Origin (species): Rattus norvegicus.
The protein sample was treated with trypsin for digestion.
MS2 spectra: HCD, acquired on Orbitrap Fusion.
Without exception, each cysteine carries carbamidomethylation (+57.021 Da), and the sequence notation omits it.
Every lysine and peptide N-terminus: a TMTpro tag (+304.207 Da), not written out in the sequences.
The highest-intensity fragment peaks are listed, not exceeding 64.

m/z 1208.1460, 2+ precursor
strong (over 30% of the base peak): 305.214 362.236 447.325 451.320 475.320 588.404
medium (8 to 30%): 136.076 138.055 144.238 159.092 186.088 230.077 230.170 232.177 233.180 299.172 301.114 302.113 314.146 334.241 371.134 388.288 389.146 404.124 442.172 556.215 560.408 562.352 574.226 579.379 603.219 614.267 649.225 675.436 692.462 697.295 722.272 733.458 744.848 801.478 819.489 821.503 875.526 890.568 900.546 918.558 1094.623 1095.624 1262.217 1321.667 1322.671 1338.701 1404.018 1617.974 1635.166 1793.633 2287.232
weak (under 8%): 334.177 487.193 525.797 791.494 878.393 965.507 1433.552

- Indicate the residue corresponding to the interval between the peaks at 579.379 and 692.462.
  The separation is 113.083, consistent with leucine or isoleucine (L/I) at residue mass 113.084.

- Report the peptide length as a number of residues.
  Residue count: 16.

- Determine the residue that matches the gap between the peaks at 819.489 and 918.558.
  Peak-to-peak difference 99.069; matches valine (V), residue mass 99.068.

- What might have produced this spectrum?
  GIISGSVCQDLCELQK (0.99)

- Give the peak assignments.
  362.236 is b1, 475.320 is b2, 451.320 is y1, 447.325 is a2, 588.404 is b3, 305.214 is intact tag, 579.379 is y2, 900.546 is b7-H2O, 692.462 is y3, 819.489 is b6, 675.436 is b4, 562.352 is y2-NH3, 801.478 is b6-H2O, 560.408 is a3, 389.146 is int. DLC, 918.558 is b7, 821.503 is y4, 404.124 is int. CQD, 1321.667 is b10, 1095.624 is y6 13C, 334.241 is a1, 890.568 is a7, 1094.623 is y6, 791.494 is a6

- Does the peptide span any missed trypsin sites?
  No site was missed.